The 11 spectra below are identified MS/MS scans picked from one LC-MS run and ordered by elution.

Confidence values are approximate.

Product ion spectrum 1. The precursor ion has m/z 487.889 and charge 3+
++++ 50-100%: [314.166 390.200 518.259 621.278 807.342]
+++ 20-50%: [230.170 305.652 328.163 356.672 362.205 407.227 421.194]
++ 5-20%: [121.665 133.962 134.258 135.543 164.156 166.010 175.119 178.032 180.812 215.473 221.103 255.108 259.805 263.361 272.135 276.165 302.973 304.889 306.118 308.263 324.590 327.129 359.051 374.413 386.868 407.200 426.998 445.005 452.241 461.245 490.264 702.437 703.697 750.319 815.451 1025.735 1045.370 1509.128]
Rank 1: [TMT6plex]-C[Carbamidomethyl]QHGEC[Carbamidomethyl]ANTR (confident, 99%)
Mods: a TMT 6/10/11-plex tag on the N-terminus, carbamidomethylation on C1 and carbamidomethylation on C6
Matched peaks: 807.34 y7, 518.26 b2, 390.20 b1, 621.28 y5, 328.16 b3^2, 356.67 b4^2, 230.17 cleaved tag, 421.19 b5^2, 362.21 a1, 490.26 a2, 461.25 y4, 750.32 y6, 276.17 y2, 175.12 y1

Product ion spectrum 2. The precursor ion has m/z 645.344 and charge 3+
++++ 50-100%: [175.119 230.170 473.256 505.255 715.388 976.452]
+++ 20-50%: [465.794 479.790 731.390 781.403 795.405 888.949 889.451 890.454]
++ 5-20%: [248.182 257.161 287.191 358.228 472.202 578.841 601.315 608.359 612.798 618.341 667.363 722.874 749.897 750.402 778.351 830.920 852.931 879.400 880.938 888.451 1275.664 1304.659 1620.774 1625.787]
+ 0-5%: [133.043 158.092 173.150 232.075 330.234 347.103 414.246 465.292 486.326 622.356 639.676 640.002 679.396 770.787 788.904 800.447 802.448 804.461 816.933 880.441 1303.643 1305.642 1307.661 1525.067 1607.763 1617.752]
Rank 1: [TMT6plex]-GADQK[TMT6plex]PTSADC[Carbamidomethyl]AVR (confident, 99%)
Mods: a TMT 6/10/11-plex tag on the N-terminus, a TMT 6/10/11-plex tag on K5 and carbamidomethylation on C11
Matched peaks: 473.26 b3, 505.26 y4, 230.17 cleaved tag, 715.39 b10^2, 175.12 y1, 976.45 y9, 479.79 b5^2, 795.41 b11^2, 731.39 y11^2, 722.87 y11-NH3^2, 601.32 b4, 830.92 b12^2, 358.23 b2, 257.16 y2-NH3, 578.84 b7^2, 667.36 y10^2, 778.35 y7, 879.40 y8, 472.20 int(PTSAD), 287.19 b1, 158.09 y1-NH3, 330.23 a2, 232.08 int(C[Carbamidomethyl]A), 622.36 b8^2, 486.33 int(QK[TMT6plex]), 788.90 y12^2, 347.10 int(ADC[Carbamidomethyl]), 133.04 imm C(cam)

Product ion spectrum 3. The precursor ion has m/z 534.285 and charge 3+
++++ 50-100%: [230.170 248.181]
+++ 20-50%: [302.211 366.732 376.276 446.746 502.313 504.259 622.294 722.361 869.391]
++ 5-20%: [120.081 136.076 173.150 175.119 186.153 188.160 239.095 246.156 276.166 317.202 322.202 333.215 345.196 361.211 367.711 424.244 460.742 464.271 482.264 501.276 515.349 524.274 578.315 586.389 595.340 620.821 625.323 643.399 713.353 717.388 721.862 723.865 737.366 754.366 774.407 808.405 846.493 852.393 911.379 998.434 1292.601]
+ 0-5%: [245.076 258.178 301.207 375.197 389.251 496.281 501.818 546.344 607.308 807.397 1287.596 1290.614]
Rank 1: [TMT6plex]-MYTEDEARK[TMT6plex] (confident, 99%)
Mods: a TMT 6/10/11-plex tag on the N-terminus and a TMT 6/10/11-plex tag on K9
Matched peaks: 230.17 cleaved tag, 376.28 y1, 366.73 y4^2, 869.39 b5, 302.21 y3^2, 361.21 b1, 524.27 b2, 424.24 y5^2, 136.08 imm Y, 998.43 b6, 620.82 y8^2, 754.37 b4, 625.32 b3, 515.35 y2-NH3, 586.39 y3-NH3, 333.22 a1, 258.18 y2-NH3^2, 607.31 b3-H2O, 496.28 a2

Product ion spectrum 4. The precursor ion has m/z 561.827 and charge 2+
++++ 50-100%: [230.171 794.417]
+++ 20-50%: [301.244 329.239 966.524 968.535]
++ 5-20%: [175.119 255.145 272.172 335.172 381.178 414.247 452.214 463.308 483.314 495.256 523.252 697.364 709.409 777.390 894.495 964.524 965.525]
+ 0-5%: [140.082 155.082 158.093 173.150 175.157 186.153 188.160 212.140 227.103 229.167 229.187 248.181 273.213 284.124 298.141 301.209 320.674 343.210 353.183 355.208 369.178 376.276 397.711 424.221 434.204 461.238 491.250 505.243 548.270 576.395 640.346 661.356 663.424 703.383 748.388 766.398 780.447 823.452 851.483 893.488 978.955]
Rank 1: [TMT6plex]-VPGPEAAPR (confident, 99%)
Mods: a TMT 6/10/11-plex tag on the N-terminus
Matched peaks: 230.17 cleaved tag, 794.42 y8, 301.24 a1, 329.24 b1, 414.25 y4, 255.15 y2-NH3, 523.25 int(PGPEAA), 697.36 y7, 483.31 b3, 381.18 int(PGPE), 272.17 y2, 175.12 y1, 452.21 int(PGPEA), 709.41 b5, 777.39 y8-NH3, 298.14 int(PEA), 780.45 b6, 227.10 int(PE), 640.35 y6, 851.48 b7, 155.08 int(PG), 369.18 int(PEAA), 158.09 y1-NH3, 343.21 y3, 284.12 int(GPE), 397.71 y8^2, 320.67 y6^2

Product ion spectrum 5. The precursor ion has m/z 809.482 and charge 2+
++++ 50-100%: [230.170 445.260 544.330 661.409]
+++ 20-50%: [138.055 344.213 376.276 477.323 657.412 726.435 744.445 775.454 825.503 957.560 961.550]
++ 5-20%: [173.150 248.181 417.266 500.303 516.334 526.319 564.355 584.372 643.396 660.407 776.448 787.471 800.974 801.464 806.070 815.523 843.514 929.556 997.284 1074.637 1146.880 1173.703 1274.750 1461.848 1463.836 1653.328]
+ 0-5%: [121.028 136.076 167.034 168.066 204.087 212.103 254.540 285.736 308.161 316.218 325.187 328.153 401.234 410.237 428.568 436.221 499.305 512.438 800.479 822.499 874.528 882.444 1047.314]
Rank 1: [TMT6plex]-NTVISVNPSTK[TMT6plex] (confident, 99%)
Mods: a TMT 6/10/11-plex tag on the N-terminus and a TMT 6/10/11-plex tag on K11
Matched peaks: 661.41 y4, 230.17 cleaved tag, 544.33 b3, 445.26 b2, 657.41 b4, 961.55 y7, 775.45 y5, 344.21 b1, 744.45 b5, 376.28 y1, 957.56 b7, 477.32 y2, 726.44 b5-H2O, 825.50 b6-H2O, 800.97 p-NH3^2, 516.33 a3, 843.51 b6, 526.32 b3-H2O, 1074.64 y8, 417.27 a2, 815.52 a6, 1173.70 y9, 929.56 a7, 643.40 y4-H2O, 564.36 y3, 1274.75 y10, 316.22 a1, 800.48 p-H2O^2, 212.10 int(NP)

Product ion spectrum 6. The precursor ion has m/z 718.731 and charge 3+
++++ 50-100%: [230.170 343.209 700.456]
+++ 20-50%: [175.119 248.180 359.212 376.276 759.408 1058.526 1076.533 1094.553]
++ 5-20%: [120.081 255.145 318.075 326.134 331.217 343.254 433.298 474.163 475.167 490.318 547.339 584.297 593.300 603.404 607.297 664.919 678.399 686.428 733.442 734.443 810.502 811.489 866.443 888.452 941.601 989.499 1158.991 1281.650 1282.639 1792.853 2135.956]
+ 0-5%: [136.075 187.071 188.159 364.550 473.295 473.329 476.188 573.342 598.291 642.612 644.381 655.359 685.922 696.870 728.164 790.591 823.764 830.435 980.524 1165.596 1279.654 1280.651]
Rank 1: [TMT6plex]-LETADETSHLQPLNK[TMT6plex] (confident, 99%)
Mods: a TMT 6/10/11-plex tag on the N-terminus and a TMT 6/10/11-plex tag on K15
Matched peaks: 230.17 cleaved tag, 700.46 y4, 376.28 y1, 1076.53 b8, 1058.53 b8-H2O, 759.41 b5, 888.45 b6, 989.50 b7, 607.30 b9^2, 490.32 y2, 811.49 y5-NH3, 603.40 y3, 941.60 y6, 343.25 b1, 573.34 b3, 598.29 b9-H2O^2, 644.38 b4, 473.30 y2-NH3
Probable second peptide in the scan: [TMT6plex]-ETFTTGLDAPR, 2+, precursor 718.88. Ions: 175.12 y1, 343.21 y3, 830.44 y8, 866.44 b6, 1094.55 b8, 1165.60 b9

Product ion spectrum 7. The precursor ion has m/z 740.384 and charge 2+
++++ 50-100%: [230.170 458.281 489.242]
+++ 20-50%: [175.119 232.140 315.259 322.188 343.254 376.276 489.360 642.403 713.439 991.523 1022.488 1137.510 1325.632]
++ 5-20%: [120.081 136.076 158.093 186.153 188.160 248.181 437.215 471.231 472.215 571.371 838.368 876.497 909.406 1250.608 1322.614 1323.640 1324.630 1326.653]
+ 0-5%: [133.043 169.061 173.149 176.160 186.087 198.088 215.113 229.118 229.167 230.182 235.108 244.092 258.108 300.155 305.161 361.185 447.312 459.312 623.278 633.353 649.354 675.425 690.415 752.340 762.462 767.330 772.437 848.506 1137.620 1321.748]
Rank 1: [TMT6plex]-LDLAAYDQEGR (confident, 99%)
Mods: a TMT 6/10/11-plex tag on the N-terminus
Matched peaks: 230.17 cleaved tag, 458.28 b2, 489.24 y4, 232.14 y2, 713.44 b5, 991.52 b7, 1022.49 y9, 642.40 b4, 175.12 y1, 343.25 b1, 1137.51 y10, 315.26 a1, 136.08 imm Y, 158.09 y1-NH3, 909.41 y8, 471.23 y4-H2O, 876.50 b6, 838.37 y7, 472.22 y4-NH3, 767.33 y6, 235.11 int(AY), 848.51 a6, 258.11 int(QE), 215.11 y2-NH3, 229.12 int(DL), 361.19 y3, 300.16 int(DLA), 244.09 int(DQ)

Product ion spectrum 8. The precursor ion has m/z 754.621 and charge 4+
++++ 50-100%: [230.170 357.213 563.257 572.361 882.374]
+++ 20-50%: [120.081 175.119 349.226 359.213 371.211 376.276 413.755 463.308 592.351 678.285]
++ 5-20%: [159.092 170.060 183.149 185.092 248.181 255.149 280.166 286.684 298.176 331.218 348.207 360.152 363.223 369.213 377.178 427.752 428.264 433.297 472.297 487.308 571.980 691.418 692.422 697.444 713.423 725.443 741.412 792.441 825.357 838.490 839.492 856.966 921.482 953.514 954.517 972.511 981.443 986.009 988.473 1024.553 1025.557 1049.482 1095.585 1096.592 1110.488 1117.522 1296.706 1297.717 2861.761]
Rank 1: [TMT6plex]-ELM[Oxidation]WLNEK[TMT6plex]EEEEVGFDWSDR (fairly confident, 90%)
Mods: a TMT 6/10/11-plex tag on the N-terminus, oxidation on M3 and a TMT 6/10/11-plex tag on K8
Matched peaks: 563.26 y4, 882.37 y7, 230.17 cleaved tag, 175.12 y1, 359.21 b1, 678.29 y5, 120.08 imm F, 981.44 y8, 159.09 imm W, 1049.48 y15^2, 472.30 b2, 825.36 y6, 377.18 y3, 741.41 b4-CH4SO, 1110.49 y9, 331.22 a1, 360.15 y3-NH3

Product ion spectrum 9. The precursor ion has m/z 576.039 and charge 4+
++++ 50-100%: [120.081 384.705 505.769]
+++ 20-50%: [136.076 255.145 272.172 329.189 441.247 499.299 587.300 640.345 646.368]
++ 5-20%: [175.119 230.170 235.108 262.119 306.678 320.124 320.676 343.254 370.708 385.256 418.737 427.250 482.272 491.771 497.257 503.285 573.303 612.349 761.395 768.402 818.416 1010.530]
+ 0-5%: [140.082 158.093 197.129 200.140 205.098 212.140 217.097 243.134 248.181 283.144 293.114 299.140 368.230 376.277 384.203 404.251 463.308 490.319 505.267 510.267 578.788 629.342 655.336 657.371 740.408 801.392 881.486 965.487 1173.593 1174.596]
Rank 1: [TMT6plex]-IC[Carbamidomethyl]HQIEYYFGDFNLPR (confident, 99%)
Mods: a TMT 6/10/11-plex tag on the N-terminus and carbamidomethylation on C2
Matched peaks: 384.71 b4^2, 120.08 imm F, 505.77 b6^2, 136.08 imm Y, 640.35 b3, 441.25 b5^2, 499.30 y4, 272.17 y2, 255.15 y2-NH3, 587.30 b7^2, 646.37 y5, 818.42 y7, 175.12 y1, 385.26 y3, 503.29 b2, 768.40 b4, 320.68 b3^2, 482.27 y4-NH3, 761.40 y6, 262.12 int(FN), 230.17 cleaved tag, 612.35 a3, 1010.53 b6, 497.26 b6-NH3^2, 343.25 b1, 320.12 int(FGD), 881.49 b5, 158.09 y1-NH3, 629.34 y5-NH3, 578.79 b7-NH3^2, 965.49 y8, 801.39 y7-NH3, 243.13 int(IE), 740.41 a4, 293.11 int(EY), 368.23 y3-NH3, 1173.59 b7, 205.10 int(FG)

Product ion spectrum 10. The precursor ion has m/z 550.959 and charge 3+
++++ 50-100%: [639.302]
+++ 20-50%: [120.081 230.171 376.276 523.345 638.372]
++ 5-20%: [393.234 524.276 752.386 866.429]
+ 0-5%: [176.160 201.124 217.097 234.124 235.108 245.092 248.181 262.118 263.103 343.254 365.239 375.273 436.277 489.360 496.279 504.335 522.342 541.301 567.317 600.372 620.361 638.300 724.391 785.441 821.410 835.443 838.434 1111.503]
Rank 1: [TMT6plex]-YMDINFDFK[TMT6plex] (confident, 98%)
Mods: a TMT 6/10/11-plex tag on the N-terminus and a TMT 6/10/11-plex tag on K9
Matched peaks: 639.30 b3, 120.08 imm F, 523.35 y2, 376.28 y1, 230.17 cleaved tag, 638.37 y3, 866.43 b5, 393.23 b1, 524.28 b2, 752.39 b4, 235.11 int(FD-CO), 365.24 a1, 838.43 a5, 785.44 y4, 263.10 int(FD), 234.12 int(NF-CO), 724.39 a4, 1111.50 b7-NH3, 620.36 y3-H2O, 496.28 a2, 262.12 int(NF)

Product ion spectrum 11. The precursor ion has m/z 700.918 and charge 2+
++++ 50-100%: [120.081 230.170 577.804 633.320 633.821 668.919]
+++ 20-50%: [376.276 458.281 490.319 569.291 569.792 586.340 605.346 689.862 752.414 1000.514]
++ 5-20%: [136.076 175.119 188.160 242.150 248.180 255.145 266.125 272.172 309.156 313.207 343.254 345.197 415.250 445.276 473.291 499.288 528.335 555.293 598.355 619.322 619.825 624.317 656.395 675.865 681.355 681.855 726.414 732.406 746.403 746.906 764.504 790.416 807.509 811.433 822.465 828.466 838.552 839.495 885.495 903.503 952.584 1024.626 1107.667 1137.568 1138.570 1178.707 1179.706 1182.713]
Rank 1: [TMT6plex]-M[Oxidation]WVQLLIPR (fairly confident, 90%)
Mods: a TMT 6/10/11-plex tag on the N-terminus and oxidation on M1
Matched peaks: 230.17 cleaved tag, 668.92 p-CH4SO^2, 726.41 b4-CH4SO, 175.12 y1, 952.58 b6-CH4SO, 272.17 y2, 839.50 b5-CH4SO, 1024.63 y8, 255.15 y2-NH3, 499.29 b2-CH4SO, 903.50 b5, 598.36 b3-CH4SO, 838.55 y7, 885.50 b5-H2O, 790.42 b4

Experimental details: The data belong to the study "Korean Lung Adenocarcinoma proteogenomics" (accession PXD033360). The biological material was derived from Homo sapiens. Conditions of this sample: material: lung tissue; clinical group: never-smoker lung adenocarcinoma without EGFR or ALK alteration; extract: tryptic peptides, high-pH reversed-phase fraction, global proteome; fraction: 9. For digestion, trypsin was used. Instrument: Q Exactive, HCD.